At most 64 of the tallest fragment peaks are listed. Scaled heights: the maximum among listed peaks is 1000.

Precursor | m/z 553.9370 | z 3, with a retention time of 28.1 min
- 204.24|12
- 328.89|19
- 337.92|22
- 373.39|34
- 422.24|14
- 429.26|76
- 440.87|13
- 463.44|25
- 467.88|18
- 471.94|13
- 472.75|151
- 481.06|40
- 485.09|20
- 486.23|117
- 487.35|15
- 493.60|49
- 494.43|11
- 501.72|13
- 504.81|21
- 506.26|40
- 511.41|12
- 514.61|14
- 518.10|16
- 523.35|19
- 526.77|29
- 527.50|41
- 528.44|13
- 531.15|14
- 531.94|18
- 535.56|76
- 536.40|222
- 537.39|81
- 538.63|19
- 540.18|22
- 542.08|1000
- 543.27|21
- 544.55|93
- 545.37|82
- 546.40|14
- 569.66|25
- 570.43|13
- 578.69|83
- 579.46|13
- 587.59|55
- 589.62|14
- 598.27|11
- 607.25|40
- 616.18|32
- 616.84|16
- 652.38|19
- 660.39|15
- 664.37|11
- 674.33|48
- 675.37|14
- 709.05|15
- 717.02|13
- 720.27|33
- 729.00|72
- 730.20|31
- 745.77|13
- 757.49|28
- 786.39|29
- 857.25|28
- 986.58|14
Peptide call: KGWLEGDAESTGPQGK
Assignment confidence: 0.99
Precursor mass error: -0.5 ppm; Bond coverage: 3 of 15; Observed mass: 1658.789 Da; Order taken from the database: K1-D7, A8-E9, S10-T11, G12-K16
Interpreted peaks: y5 = 486.23, b11-H2O²⁺ = 578.69, y7 = 674.33, b12-H2O²⁺ = 607.25, b7 = 786.39, y5+i = 487.35, y7+i = 675.37

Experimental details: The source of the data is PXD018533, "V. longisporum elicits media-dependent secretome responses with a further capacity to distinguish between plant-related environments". The biological source of the sample is Verticillium longisporum. The sample: strain: Vl43; material: culture supernatant (exoproteome); medium: simulated xylem medium; time: 4 days in test medium after 4 days pre-culture. Proteins were digested with trypsin. Measured on LTQ Orbitrap Velos (CID). Fragments were measured at unit resolution, so match them within 0.5 m/z.